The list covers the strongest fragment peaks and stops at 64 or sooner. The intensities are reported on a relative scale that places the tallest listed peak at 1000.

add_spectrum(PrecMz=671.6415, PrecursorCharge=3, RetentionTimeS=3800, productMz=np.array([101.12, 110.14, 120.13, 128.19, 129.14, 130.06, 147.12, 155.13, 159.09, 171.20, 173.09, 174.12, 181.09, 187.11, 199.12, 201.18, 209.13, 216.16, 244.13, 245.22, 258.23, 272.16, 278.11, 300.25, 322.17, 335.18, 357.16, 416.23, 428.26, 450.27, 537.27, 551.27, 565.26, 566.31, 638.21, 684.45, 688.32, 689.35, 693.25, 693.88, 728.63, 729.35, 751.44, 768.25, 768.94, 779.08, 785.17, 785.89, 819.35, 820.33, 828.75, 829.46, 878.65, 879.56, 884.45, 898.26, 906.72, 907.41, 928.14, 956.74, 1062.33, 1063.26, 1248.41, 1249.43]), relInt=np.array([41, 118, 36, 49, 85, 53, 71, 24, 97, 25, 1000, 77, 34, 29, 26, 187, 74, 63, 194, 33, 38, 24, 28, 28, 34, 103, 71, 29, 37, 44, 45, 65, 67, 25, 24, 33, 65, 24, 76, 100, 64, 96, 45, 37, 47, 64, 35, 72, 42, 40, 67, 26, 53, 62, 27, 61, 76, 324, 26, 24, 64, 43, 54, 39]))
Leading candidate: TVGWIAHWNEMHTDGMK 85%; alternatively TVGWIAHWNEMHSEGMK 15%
Calculated monoisotopic mass: 2011.9033 Da
Explained intensity: 44%
Measured neutral mass: 2011.903 Da
Residues whose order the peaks leave open: T1-V2, W4-A6, H7-E10
Annotated peaks for the first candidate: 110.14 immonium H, 129.14 y1-H2O, 147.12 y1, 159.09 immonium W, 173.09 a2, 201.18 b2, 258.23 b3, 278.11 y2, 335.18 y3, 450.27 y4, 551.27 y5, 688.32 y6, 689.35 y6 isotope, 693.25 y11++, 819.35 y7, 878.65 y14++

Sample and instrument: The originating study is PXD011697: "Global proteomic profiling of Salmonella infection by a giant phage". The sample originates from Salmonella phage SPN3US. Sample conditions: material: cells; medium: M9CA medium with glucose. Cleaved with trypsin. The measurements were made on Orbitrap Fusion Lumos. Expect fragment mass errors of up to 0.5 m/z.